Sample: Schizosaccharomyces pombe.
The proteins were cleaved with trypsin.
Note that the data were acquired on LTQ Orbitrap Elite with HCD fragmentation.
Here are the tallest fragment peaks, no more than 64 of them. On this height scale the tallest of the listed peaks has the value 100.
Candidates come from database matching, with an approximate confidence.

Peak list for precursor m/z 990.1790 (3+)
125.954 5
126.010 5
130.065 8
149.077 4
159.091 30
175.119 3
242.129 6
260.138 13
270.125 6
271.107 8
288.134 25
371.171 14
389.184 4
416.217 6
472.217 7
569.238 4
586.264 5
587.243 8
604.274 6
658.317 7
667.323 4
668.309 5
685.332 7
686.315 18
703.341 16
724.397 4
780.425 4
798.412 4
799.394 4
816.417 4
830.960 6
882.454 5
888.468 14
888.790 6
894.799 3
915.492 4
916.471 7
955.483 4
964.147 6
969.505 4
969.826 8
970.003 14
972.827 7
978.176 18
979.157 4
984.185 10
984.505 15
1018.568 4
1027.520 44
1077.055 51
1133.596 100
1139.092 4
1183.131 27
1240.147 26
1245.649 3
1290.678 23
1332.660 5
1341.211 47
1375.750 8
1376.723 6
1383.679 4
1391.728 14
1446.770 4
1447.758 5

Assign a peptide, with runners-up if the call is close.
WTTTNVLVDYDTLAGGDKFGNIWLLR
Est. probability: 0.99
Other possibilities: nothing close

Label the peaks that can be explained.
y20++ at 1133.596, y19++ at 1077.055, y24++ at 1341.211, y18++ at 1027.520, imm. W at 159.091, y21++ at 1183.131, y22++ at 1240.147, b2 at 288.134, y23++ at 1290.678, b6-NH3 at 686.315, b6 at 703.341, prec-NH3+++ at 984.505, b3-H2O at 371.171, y17++ at 970.003, y25++ at 1391.728, y16++ at 888.468, a2 at 260.138, prec-H2O+++ at 984.185, b5-NH3 at 587.243, y12 at 1375.750, b6-H2O at 685.332, b4-H2O at 472.217, y15++ at 830.960, internal TTNV at 416.217, b2-H2O at 270.125, b5 at 604.274, b24-NH3++ at 1332.660, b5-H2O at 586.264, y14++ at 780.425, b7 at 816.417, b7-NH3 at 799.394, b7-H2O at 798.412, y8 at 1018.568, b3 at 389.184, y13 at 1446.770, b8 at 915.492, y1 at 175.119

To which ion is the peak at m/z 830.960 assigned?
The peak at m/z 830.960 is assigned to y15++, which represents the last 15 residues (TLAGGDKFGNIWLLR), charge 2+.

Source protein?
Pre-mRNA-splicing factor prp12 (prp12, Q9UTT2), residues 1022 to 1047.

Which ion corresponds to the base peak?
The peak at m/z 1133.596 comes from y20++, that is, the last 20 residues (LVDYDTLAGGDKFGNIWLLR), charge 2+.